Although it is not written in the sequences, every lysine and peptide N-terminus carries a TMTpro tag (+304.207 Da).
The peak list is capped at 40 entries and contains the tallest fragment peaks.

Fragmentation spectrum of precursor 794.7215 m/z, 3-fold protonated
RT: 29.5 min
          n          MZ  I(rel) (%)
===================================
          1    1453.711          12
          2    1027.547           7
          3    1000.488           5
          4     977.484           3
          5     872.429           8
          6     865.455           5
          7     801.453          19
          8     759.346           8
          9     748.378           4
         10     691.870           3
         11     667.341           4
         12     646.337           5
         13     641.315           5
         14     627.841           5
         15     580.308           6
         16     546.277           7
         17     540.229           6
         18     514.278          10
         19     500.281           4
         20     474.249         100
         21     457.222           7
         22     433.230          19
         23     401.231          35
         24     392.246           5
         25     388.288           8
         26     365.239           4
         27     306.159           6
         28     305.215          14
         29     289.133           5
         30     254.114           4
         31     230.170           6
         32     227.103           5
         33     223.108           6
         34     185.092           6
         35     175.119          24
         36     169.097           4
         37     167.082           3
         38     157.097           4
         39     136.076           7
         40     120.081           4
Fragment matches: 175.119 (y1 +R), 306.159 (y2 +M), 474.249 (y4 +PA), 865.455 (b5), 433.230 (b5²⁺), 546.277 (b7²⁺ +PE), 289.133 (y2-NH3), 457.222 (y4-NH3), 759.346 (y7-CH4SO), 872.429 (y8-CH4SO), 1000.488 (y9-CH4SO), 1453.711 (y13-CH4SO), 801.453 (b5-CH4SO), 1027.547 (b7-CH4SO), 169.097 (internal PA), 227.103 (internal PE), 305.215 (intact tag)
Best hit: RAM(ox)ADPEVQQIM(ox)SDPAMR
ID confidence: 90%
Calculated mass: 2381.1462 Da | Error: -1.5 ppm | Matched intensity: 63% | Organism: Homo sapiens | Order not shown by the fragments: R1-D5, P6-E7, V8-D14, P15-A16

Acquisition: The sample was prepared from Homo sapiens. Experimental condition: strain: LNCaP; material: nuclear lysate. Proteins were digested with trypsin. The instrument was Orbitrap Exploris 480, and the fragmentation method was HCD.